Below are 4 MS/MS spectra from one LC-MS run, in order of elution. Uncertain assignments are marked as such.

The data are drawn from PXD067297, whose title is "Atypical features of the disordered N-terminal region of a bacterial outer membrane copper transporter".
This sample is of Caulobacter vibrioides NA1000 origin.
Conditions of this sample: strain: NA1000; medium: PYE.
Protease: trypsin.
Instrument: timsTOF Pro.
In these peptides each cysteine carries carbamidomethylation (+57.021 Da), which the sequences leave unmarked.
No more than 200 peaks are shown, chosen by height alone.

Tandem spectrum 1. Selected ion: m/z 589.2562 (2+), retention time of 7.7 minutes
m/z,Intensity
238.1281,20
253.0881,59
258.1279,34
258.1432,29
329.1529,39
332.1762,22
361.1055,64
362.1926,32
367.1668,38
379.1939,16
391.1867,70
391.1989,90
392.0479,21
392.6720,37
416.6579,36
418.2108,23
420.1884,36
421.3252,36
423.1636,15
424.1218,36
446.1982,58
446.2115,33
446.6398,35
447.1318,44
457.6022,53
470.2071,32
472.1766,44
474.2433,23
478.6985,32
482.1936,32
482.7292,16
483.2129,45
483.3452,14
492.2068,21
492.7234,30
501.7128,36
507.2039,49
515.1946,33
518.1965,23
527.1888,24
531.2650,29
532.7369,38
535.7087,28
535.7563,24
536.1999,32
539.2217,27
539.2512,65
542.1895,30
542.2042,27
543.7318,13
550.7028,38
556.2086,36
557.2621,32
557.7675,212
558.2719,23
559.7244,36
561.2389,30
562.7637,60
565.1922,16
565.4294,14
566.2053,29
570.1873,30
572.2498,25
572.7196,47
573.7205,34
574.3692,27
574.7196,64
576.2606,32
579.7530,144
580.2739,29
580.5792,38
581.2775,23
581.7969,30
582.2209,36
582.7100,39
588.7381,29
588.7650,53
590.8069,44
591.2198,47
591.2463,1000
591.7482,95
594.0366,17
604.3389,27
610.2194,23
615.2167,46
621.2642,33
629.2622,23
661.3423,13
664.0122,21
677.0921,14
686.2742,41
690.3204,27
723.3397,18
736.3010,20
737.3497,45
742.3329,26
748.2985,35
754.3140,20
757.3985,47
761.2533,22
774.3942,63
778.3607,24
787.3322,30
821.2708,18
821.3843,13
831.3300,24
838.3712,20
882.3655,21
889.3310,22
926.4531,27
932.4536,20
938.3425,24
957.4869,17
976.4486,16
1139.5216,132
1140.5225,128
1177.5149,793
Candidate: HDSTSTGTPM[+15.9949]K
Estimated probability: 0.90
Other candidates: n/a
Formula: C46H76N14O20S
Protein's organism: Caulobacter vibrioides
Neutral mass: 1176.498 Da
Residues the ladder does not order: H1-D2, S3-T4, S5-T6, P9-K11
Assigned peaks:
1177.5149: prec
391.1989: y3
774.3942: y8-CH4SO
253.0881: b2
507.2039: b10-H2O++
737.3497: y7
686.2742: b7
557.2621: prec-CH4SO++
787.3322: b8
531.2650: y5-H2O
629.2622: b6
474.2433: y4-H2O
423.1636: b4-H2O
821.3843: y8-NH3

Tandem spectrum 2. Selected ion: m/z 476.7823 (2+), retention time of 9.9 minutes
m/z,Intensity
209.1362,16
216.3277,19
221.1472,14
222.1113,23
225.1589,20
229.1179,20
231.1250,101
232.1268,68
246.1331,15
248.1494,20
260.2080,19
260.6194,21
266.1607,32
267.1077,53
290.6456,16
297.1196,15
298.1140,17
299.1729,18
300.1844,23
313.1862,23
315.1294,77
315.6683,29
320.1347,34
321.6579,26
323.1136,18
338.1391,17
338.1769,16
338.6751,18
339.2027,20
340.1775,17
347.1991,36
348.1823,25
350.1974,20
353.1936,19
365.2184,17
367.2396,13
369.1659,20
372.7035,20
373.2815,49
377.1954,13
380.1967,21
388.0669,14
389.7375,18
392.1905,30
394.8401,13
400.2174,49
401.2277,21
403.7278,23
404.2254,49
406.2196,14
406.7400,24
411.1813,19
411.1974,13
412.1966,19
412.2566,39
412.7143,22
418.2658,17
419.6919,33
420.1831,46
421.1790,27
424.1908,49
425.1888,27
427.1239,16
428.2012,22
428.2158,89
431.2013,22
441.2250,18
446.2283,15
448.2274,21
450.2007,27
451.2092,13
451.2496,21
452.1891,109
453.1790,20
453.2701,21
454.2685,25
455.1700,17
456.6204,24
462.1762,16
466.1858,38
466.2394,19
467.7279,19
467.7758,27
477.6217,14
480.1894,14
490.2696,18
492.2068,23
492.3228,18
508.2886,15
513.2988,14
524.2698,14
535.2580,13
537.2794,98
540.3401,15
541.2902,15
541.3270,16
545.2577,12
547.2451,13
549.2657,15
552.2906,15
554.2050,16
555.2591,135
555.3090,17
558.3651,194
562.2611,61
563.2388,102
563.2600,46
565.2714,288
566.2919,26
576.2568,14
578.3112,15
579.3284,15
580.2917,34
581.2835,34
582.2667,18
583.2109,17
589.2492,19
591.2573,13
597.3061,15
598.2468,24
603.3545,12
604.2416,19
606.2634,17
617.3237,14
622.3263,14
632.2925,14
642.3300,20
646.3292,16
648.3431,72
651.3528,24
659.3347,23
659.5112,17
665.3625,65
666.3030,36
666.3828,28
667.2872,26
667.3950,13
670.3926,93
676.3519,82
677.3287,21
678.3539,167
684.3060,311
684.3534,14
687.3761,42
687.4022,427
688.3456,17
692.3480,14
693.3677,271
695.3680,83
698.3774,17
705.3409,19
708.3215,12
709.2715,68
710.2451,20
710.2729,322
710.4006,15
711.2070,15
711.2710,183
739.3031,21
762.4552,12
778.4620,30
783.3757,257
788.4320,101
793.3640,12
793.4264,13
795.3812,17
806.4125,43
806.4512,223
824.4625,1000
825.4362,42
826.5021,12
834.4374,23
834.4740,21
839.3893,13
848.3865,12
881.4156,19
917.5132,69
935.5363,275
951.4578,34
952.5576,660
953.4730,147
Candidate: KHEANLLK
Estimated probability: 0.99
Other candidates: n/a
Formula: C42H73N13O12
Protein's organism: Caulobacter vibrioides
Neutral mass: 951.550 Da
Residues the ladder does not order: none
Assigned peaks:
824.4625: y7
952.5576: prec
687.4022: y6
693.3677: b6
806.4512: b7
558.3651: y5
452.1891: internal HEAN
788.4320: b7-H2O
428.2158: internal EANL
315.1294: internal EAN
404.2254: y7-NH3++
373.2815: y3
412.2566: internal ANLL
266.1607: b2
778.4620: a7
467.7758: prec-H2O++
403.7278: b7++
448.2274: b4-H2O
248.1494: b2-H2O
466.2394: b4
299.1729: internal ANL
338.6751: b6-NH3++
290.6456: b5++
541.3270: y5-NH3
297.1196: internal EAN-H2O
377.1954: b3-H2O

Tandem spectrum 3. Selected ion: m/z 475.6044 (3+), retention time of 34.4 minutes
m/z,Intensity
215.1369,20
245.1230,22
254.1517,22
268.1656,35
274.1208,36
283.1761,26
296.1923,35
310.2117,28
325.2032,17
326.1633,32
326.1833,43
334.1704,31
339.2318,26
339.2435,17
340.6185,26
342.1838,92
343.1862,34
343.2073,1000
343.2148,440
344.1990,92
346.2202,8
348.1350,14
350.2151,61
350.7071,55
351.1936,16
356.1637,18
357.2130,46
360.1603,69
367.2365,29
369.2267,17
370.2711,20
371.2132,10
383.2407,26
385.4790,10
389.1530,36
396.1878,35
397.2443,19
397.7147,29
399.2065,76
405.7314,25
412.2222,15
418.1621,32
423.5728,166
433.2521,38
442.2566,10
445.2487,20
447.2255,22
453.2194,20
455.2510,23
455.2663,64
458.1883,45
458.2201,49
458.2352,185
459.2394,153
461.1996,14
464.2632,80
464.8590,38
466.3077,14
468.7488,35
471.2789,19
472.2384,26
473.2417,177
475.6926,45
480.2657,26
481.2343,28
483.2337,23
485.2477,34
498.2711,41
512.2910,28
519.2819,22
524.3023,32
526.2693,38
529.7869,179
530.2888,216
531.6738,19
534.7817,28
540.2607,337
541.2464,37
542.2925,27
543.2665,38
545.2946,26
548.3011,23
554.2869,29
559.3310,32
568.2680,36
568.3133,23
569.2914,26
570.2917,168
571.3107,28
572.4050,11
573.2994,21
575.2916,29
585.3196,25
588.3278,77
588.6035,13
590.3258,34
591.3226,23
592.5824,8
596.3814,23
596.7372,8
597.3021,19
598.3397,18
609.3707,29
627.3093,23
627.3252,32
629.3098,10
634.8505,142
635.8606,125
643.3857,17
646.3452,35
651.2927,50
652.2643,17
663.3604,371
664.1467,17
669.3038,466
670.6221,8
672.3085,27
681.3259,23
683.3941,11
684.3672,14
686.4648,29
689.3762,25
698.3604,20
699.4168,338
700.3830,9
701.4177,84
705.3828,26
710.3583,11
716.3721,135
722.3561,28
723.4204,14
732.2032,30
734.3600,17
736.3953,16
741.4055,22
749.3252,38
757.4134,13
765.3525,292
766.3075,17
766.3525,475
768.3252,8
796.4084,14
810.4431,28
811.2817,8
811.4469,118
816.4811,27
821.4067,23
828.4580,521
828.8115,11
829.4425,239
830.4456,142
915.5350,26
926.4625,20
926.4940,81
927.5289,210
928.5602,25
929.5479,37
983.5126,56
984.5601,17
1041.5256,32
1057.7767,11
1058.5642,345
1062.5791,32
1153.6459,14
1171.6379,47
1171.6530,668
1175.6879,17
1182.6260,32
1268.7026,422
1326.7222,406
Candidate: VGPLMVEIKDPAR
Estimated probability: 0.99
Other candidates: n/a
Formula: C63H109N17O18S
Protein's organism: Caulobacter vibrioides
Neutral mass: 1423.791 Da
Residues the ladder does not order: I8-K9, A12-R13
Assigned peaks:
343.2073: y3
1171.6530: y10
828.4580: y7
1268.7026: y11
663.3604: y12++
1058.5642: y9
699.4168: y6
530.2888: y9++ M+1
927.5289: y8
458.2352: y4
529.7869: y9++
473.2417: internal LMVE
570.2917: internal PLMVE
423.5728: y11+++
634.8505: y11++
811.4469: y7-NH3
342.1838: internal PLM
344.1990: internal LMV
464.2632: y8++
399.2065: internal GPLM
360.1603: internal MVE
455.2663: y8-H2O++
350.2151: y6++
357.2130: internal IKD
326.1833: y3-NH3
498.2711: b5
268.1656: internal GPL
343.1862: internal PLM M+1
590.3258: b11++
1041.5256: y9-NH3
367.2365: b4
810.4431: y7-H2O
480.2657: b5-H2O
405.7314: y7-H2O++
568.3133: y5-H2O
254.1517: b3
412.2222: internal KDPA
1153.6459: y10-H2O

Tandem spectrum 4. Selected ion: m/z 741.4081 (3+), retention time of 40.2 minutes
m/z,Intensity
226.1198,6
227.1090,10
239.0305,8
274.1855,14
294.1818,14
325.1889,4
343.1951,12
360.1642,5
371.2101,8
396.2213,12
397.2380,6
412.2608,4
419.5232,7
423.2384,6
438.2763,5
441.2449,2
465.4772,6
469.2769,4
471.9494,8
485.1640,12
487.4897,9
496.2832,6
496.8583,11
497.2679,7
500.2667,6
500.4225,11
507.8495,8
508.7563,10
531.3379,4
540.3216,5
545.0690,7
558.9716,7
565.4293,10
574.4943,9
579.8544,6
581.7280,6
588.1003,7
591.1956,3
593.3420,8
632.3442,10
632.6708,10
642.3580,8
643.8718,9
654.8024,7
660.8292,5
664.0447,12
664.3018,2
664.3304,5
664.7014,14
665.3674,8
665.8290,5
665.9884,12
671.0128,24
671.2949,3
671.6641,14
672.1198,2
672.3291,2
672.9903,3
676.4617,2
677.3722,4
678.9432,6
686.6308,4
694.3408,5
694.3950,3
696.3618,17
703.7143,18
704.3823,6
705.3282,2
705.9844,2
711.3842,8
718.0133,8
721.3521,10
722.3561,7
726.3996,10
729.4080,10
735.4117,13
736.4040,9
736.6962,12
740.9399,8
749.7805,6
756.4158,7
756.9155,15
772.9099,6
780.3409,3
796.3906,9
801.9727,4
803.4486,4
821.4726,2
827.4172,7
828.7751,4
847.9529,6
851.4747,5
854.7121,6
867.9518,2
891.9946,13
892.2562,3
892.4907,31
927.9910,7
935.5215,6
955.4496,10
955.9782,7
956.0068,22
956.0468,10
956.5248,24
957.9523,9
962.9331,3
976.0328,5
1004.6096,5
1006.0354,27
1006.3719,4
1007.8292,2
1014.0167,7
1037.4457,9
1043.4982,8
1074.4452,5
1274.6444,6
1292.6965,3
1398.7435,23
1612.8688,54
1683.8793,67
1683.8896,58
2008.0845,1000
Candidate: ITPGAVATLDSVRPQIEAEVR
Estimated probability: 0.70
Other candidates: ITPGAVASLESVRPQIEAEVR 0.20
Neutral mass: 2221.202 Da
Assigned peaks (first sequence):
2008.0845: y19
1683.8896: y15
1612.8688: y14
1398.7435: y12
956.0068: y18++
703.7143: y20+++
274.1855: y2
294.1818: b3-H2O
735.4117: prec-H2O+++
891.9946: y16++
396.2213: internal PGAVA
343.1951: internal AVAT
642.3580: y11++
756.4158: y13++
827.4172: y7-NH3
226.1198: internal PQ
325.1889: internal PGAV